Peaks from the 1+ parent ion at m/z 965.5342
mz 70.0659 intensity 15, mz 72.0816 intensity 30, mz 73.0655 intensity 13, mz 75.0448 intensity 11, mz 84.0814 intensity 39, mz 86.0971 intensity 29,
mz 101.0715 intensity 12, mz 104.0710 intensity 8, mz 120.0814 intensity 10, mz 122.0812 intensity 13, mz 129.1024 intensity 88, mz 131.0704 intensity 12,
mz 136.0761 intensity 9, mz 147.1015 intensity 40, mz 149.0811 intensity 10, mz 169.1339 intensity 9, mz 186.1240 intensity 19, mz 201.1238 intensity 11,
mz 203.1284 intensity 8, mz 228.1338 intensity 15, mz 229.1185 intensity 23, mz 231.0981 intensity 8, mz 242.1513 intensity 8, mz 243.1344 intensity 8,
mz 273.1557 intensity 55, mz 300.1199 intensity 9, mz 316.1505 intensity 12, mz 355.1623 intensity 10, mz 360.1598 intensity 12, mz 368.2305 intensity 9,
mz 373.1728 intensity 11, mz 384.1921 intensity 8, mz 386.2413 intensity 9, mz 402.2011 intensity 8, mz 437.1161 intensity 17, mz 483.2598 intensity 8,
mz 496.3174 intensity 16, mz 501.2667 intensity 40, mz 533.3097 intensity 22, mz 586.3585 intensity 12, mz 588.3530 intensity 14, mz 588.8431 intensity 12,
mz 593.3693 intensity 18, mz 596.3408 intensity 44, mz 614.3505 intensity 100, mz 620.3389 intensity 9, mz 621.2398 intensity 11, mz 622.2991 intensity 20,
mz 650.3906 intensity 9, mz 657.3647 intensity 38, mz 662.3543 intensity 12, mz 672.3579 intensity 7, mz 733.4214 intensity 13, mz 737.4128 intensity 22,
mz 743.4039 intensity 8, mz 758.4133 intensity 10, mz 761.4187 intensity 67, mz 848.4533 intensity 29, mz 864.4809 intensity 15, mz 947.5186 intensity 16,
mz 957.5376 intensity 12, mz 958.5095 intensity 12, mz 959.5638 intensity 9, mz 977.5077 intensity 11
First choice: VESGKLFSV - very strong, 99%
Modified residues: none
Bonds covered: 7 of 8
Protein: Nuclear pore complex protein Nup160 (NUP160, Q12769)
Position in protein: 89-97
Observed mass: 964.527 Da
Order not fixed by the main ion series: V1-E2
Peak annotations: {"72.0816": "Imm-V", "84.0814": "Imm-K-NH3", "86.0971": "Imm-L/I", "120.0814": "Imm-F", "186.1240": "int(GK)", "201.1238": "a2", "229.1185": "b2", "273.1557": "int(SGK)", "316.1505": "b3", "355.1623": "b4-H2O", "373.1728": "b4", "386.2413": "int(SGKL)", "402.2011": "int(ESGK)", "483.2598": "b5-H2O", "501.2667": "b5", "586.3585": "a6", "593.3693": "y5", "596.3408": "b6-H2O", "614.3505": "b6", "650.3906": "y6", "733.4214": "a7", "737.4128": "y7", "743.4039": "b7-H2O", "761.4187": "b7", "848.4533": "b8", "947.5186": "precursor-H2O"}

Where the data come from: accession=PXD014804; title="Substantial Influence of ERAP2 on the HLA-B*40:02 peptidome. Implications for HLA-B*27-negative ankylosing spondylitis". Sample origin: Homo sapiens. Sample details: strain: HMy2.C1R transfected with HLA-B*40:02; material: B lymphoblastoid cells; extract: HLA class I-bound peptides (W6/32 immunoaffinity, acid elution). The peptides were not produced by a protease digestion step. The spectra come from Q Exactive, and fragmentation was by HCD.